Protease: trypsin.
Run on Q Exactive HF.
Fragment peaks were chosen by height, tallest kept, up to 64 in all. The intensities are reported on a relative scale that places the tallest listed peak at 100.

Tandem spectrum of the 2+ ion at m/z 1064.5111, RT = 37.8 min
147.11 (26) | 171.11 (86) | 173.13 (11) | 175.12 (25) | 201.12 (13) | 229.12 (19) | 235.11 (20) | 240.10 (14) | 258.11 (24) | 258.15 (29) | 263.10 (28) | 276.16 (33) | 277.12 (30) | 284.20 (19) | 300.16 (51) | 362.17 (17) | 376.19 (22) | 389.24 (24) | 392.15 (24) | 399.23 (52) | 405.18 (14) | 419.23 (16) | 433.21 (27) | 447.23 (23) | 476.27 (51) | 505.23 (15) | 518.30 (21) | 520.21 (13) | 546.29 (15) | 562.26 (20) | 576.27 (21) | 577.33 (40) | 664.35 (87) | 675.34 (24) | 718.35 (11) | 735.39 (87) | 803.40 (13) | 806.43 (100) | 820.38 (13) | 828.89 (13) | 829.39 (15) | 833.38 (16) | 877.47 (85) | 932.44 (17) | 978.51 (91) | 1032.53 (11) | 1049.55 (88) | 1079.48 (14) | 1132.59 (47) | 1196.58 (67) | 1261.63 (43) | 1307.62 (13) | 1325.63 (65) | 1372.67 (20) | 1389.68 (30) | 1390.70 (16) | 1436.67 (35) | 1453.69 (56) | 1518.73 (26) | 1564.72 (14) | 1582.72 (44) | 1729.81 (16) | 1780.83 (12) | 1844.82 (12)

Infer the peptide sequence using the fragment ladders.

The precursor sits at m/z 1064.5111 with charge 2+, so the neutral mass is 2127.008 Da.

y ladder from the C-terminus, baseline water + proton = 19.018:
y1 147.11: +128.09 = K
y2 276.16: +129.05 = E
y3 389.24: +113.08 = L/I
y4 476.27: +87.03 = S
y5 577.33: +101.06 = T
y6 664.35: +87.02 = S
y7 735.39: +71.04 = A
y8 806.43: +71.04 = A
y9 877.47: +71.04 = A
y10 978.51: +101.04 = T
y11 1049.55: +71.04 = A
y12 1196.58: +147.03 = M(+15.99)
y13 1325.63: +129.05 = E
y14 1453.69: +128.06 = Q
y15 1582.72: +129.03 = E
y16 1729.81: +147.09 = F
y17 1844.82: +115.01 = D
Remaining mass between the last y ion and MH+: 283.19 = an unread stretch

b series, N-terminal end first, starting from the mass of a proton (1.007):
b2 171.11: +170.10 = possibly A + V, or G + L/I (order not shown)
b3 284.20: +113.09 = L/I
b4 399.23: +115.03 = D
b5 546.29: +147.06 = F
b6 675.34: +129.05 = E
b7 803.40: +128.06 = Q
b8 932.44: +129.04 = E
b9 1079.48: +147.04 = M(+15.99)

These steps get as far as [gap 170.10]LDFEQEM[Oxidation]ATAAASTSLEK, leaving the gaps open. I and L are not distinguished.

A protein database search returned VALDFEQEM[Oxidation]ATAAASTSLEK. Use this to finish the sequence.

170.10 Da is VA, whose residues add up to 170.106.
The whole peptide comes to 2127.004 Da, against 2127.008 measured.

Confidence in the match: firm, 99%
Fragment assignments:
  147.11 y(1)
  276.16 y(2)
  389.24 y(3)
  476.27 y(4)
  577.33 y(5)
  664.35 y(6)
  735.39 y(7)
  806.43 y(8)
  877.47 y(9)
  978.51 y(10)
  1049.55 y(11)
  1196.58 y(12)
  1325.63 y(13)
  1453.69 y(14)
  1582.72 y(15)
  1729.81 y(16)
  1844.82 y(17)
  171.11 b(2)
  284.20 b(3)
  399.23 b(4)
  546.29 b(5)
  675.34 b(6)
  803.40 b(7)
  932.44 b(8)
  1079.48 b(9)
  258.15 y(2)-H2O
  1032.53 y(11)-NH3
  1132.59 y(12)-CH4SO
  1261.63 y(13)-CH4SO
  1307.62 y(13)-H2O
  1436.67 y(14)-NH3
  718.35 y(14)-H2O^2
  1518.73 y(15)-CH4SO
  1564.72 y(15)-H2O
  1780.83 y(17)-CH4SO
  173.13 int(SL-CO)
  201.12 int(SL)
  229.12 int(LD)
  235.11 int(DF-CO)
  240.10 int(EQ-H2O)
  258.11 int(EQ)
  263.10 int(DF)
  277.12 int(FE)
  300.16 int(ALD)
  376.19 int(LDF)
  392.15 int(DFE)
  405.18 int(FEQ)
  447.23 int(ALDF)
  505.23 int(LDFE)
  520.21 int(DFEQ)